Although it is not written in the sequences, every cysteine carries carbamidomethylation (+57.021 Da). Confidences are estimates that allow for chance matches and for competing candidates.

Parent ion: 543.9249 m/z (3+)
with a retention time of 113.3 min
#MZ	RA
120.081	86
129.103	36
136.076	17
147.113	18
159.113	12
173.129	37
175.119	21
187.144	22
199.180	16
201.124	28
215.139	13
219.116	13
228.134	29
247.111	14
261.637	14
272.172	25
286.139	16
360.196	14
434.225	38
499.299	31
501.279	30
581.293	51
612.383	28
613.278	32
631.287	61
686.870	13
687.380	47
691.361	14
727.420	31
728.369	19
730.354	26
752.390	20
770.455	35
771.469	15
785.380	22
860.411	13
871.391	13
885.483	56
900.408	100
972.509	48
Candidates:
- KPGTCSVN[Deamidated]GFFGTEK - 0.99
Molecular formula: C71H108N18O24S
Precursor mass error: +1.5 ppm
Matched intensity: 40%
Observed mass: 1628.753 Da
Order taken from the database: K1-S6, G9-F10, G12-E14
Interpreted peaks: y1 at 147.113, y4 at 434.225, y5 at 581.293, y7 at 785.380, y8 at 900.408, b6 at 631.287, b7 at 730.354, y1-H2O at 129.103, b6-H2O at 613.278, immonium F at 120.081

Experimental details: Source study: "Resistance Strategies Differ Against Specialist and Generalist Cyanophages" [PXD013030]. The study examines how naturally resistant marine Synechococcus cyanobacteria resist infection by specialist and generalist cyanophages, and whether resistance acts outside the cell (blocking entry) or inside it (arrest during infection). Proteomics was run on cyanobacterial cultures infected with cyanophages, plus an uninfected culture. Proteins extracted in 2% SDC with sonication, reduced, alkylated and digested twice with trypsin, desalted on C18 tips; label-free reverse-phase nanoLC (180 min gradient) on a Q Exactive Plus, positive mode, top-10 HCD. Conditions of this sample: organism: Synechococcus; treatment: cyanophage infection. Digestion was done with trypsin. Fragmentation | HCD.